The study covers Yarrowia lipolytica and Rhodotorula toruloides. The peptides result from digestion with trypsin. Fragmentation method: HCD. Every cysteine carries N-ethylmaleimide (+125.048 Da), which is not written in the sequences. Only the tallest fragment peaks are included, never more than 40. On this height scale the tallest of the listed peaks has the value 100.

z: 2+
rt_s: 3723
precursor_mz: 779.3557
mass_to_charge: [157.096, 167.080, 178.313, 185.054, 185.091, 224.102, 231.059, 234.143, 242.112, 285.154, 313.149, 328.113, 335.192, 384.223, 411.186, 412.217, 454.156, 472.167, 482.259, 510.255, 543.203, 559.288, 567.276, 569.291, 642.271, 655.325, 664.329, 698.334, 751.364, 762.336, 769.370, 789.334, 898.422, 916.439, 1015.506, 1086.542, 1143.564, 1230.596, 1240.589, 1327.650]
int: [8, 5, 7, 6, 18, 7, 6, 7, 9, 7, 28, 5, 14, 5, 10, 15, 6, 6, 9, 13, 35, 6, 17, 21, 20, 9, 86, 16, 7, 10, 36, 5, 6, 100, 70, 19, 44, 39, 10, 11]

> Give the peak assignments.
- y2 +SK, 234.143
- y3 +T, 335.192
- y4 +F, 482.259
- y5 +S, 569.291
- y6 +E, 698.334
- y7 +A, 769.370
- y8 +F, 916.439
- y9 +V, 1015.506
- y10 +A, 1086.542
- y11 +G, 1143.564
- y12 +S, 1230.596
- y13 +P, 1327.650
- y13(2+), 664.329
- b2 +DD, 231.059
- b3 +P, 328.113
- b5 +SG, 472.167
- b6 +A, 543.203
- b7 +V, 642.271
- b8 +F, 789.334
- y7-18, 751.364
- y8-18, 898.422
- y13-18(2+), 655.325
- b5-18, 454.156
- internal-PS-28, 157.096
- internal-PS-18, 167.080
- internal-PS, 185.091
- internal-PSG-18, 224.102
- internal-PSG, 242.112
- internal-PSGA, 313.149
- internal-PSGAV, 412.217
- internal-PSGAVF, 559.288

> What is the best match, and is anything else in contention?
DDPSGAVFAESFTSK
Estimated probability: 99%